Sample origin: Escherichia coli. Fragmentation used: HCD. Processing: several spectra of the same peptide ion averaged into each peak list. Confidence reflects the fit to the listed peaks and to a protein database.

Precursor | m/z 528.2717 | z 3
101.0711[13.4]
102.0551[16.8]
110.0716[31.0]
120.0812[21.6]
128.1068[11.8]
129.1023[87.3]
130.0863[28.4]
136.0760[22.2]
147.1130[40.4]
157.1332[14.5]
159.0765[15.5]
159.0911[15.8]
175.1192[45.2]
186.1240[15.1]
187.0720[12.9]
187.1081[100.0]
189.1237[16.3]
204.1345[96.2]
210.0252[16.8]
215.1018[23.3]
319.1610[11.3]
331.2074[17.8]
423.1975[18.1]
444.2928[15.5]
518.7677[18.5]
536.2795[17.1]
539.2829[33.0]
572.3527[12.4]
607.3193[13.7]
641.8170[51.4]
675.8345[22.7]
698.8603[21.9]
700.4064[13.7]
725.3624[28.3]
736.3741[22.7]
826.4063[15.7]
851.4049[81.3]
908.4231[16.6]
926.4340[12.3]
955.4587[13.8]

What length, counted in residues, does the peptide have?
Number of residues: 14.

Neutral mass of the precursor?
Evaluating 3 × (m/z − 1.00728) gives 1581.793 Da.

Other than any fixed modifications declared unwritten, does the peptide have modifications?
Yes, as follows: oxidation on M8.

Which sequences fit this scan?
HDAVIAEM(ox)QQLGVR
Confidence in the match: high, 99%
Not ruled out: none close

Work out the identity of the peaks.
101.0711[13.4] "imm(Q)"
102.0551[16.8] "imm(E)"
110.0716[31.0] "imm(H)"
120.0812[21.6] "unknown"
128.1068[11.8] "unknown"
129.1023[87.3] "unknown"
130.0863[28.4] "unknown"
136.0760[22.2] "unknown"
147.1130[40.4] "unknown"
157.1332[14.5] "unknown"
159.0765[15.5] "unknown"
159.0911[15.8] "unknown"
175.1192[45.2] "y1"
186.1240[15.1] "unknown"
187.0720[12.9] "unknown"
187.1081[100.0] "unknown"
189.1237[16.3] "unknown"
204.1345[96.2] "unknown"
210.0252[16.8] "unknown"
215.1018[23.3] "unknown"
319.1610[11.3] "unknown"
331.2074[17.8] "y3"
423.1975[18.1] "b4"
444.2928[15.5] "y4"
518.7677[18.5] "unknown"
536.2795[17.1] "b5"
539.2829[33.0] "unknown"
572.3527[12.4] "y5"
607.3193[13.7] "b6"
641.8170[51.4] "unknown"
675.8345[22.7] "unknown"
698.8603[21.9] "unknown"
700.4064[13.7] "y6"
725.3624[28.3] "unknown"
736.3741[22.7] "b7"
826.4063[15.7] "unknown"
851.4049[81.3] "unknown"
908.4231[16.6] "unknown"
926.4340[12.3] "unknown"
955.4587[13.8] "unknown"